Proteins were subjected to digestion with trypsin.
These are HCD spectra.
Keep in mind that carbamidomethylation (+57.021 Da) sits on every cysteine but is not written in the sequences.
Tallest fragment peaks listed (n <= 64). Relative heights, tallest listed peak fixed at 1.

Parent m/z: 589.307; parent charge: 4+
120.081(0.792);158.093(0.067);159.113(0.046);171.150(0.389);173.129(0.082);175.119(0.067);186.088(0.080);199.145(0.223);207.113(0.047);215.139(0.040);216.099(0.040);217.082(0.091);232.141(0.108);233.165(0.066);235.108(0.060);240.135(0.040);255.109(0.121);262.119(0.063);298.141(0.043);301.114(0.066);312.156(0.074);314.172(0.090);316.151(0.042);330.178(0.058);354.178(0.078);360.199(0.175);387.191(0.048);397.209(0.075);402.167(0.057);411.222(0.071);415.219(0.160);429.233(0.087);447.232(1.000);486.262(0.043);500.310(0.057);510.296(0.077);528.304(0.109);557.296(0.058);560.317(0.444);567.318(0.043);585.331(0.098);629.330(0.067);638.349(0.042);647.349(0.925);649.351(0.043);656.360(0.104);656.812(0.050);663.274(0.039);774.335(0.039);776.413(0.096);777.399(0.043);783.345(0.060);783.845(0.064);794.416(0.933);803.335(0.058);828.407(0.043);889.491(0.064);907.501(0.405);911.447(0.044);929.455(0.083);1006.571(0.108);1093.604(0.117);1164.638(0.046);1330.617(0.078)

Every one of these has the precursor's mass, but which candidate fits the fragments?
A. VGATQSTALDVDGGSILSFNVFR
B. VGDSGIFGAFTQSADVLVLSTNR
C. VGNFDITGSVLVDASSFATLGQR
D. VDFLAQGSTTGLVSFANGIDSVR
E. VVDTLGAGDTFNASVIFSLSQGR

E.

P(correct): 99%
Peak assignments: 120.081 (Imm-F); 158.093 (y1-NH3); 171.150 (a2); 175.119 (y1); 186.088 (int. NA); 199.145 (b2); 207.113 (int. FS-CO); 215.139 (int. TL); 216.099 (int. SQ); 217.082 (int. DT); 232.141 (y2); 235.108 (int. FS); 262.119 (int. FN); 298.141 (int. VDT-H2O); 301.114 (int. GAGD); 314.172 (b3); 316.151 (int. VDT); 360.199 (y3); 387.191 (int. DTLG); 397.209 (b4-H2O); 415.219 (b4); 429.233 (int. VDTL); 447.232 (y4); 500.310 (a5); 510.296 (b5-H2O); 528.304 (b5); 560.317 (y5); 567.318 (b6-H2O); 585.331 (b6); 638.349 (b7-H2O); 647.349 (y6); 656.360 (b7); 776.413 (y7-H2O); 794.416 (y7); 828.407 (b9); 889.491 (y8-H2O); 907.501 (y8); 911.447 (b10-H2O); 929.455 (b10); 1006.571 (y9); 1093.604 (y10); 1164.638 (y11); 1330.617 (b14-H2O)